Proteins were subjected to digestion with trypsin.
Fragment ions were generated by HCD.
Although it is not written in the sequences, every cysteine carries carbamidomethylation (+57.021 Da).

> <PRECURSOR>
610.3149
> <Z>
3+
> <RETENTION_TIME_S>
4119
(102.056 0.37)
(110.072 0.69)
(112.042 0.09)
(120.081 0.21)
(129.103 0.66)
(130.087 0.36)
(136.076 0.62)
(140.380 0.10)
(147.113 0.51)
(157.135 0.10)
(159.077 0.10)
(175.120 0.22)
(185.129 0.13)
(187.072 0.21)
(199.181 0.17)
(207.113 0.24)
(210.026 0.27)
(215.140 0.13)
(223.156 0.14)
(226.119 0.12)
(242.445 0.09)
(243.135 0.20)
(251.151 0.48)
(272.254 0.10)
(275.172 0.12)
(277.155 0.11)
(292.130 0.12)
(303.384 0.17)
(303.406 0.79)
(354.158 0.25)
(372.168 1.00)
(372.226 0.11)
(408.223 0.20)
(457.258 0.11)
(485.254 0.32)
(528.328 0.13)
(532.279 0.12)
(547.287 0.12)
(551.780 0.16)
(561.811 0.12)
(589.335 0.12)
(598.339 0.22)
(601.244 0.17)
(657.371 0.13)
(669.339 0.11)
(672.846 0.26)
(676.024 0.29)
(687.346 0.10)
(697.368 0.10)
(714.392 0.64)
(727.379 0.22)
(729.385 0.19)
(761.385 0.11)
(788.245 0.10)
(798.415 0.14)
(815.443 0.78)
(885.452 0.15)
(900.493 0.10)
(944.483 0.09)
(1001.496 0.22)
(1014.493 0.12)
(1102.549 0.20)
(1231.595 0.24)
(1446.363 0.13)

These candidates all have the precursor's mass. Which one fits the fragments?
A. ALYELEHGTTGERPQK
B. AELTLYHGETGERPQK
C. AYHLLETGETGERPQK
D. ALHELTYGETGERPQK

Answer: C (AYHLLETGETGERPQK). b and y ions with a match: 10 for A, 12 for B, 21 for C and 14 for D.

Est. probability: 0.99
Fragment annotation:
102.056  immonium E
110.072  immonium H
129.103  y1-H2O
130.087  y1-NH3
136.076  immonium Y
147.113  y1
159.077  int. TG
187.072  int. GE
207.113  a2
215.140  int. LE-CO
223.156  int. HL-CO
226.119  int. PQ
243.135  int. LE
251.151  int. HL
275.172  y2
354.158  b3-H2O
372.168  b3
372.226  y3
408.223  y7++
457.258  a4
485.254  b4
528.328  y4
532.279  y14+++
551.780  y10++
598.339  b5
657.371  y5
672.846  y12++
697.368  y6-NH3
714.392  y6
727.379  b6
729.385  y13++
798.415  y7-NH3
815.443  y7
885.452  b8
944.483  y8
1001.496  y9
1014.493  b9
1102.549  y10
1231.595  y11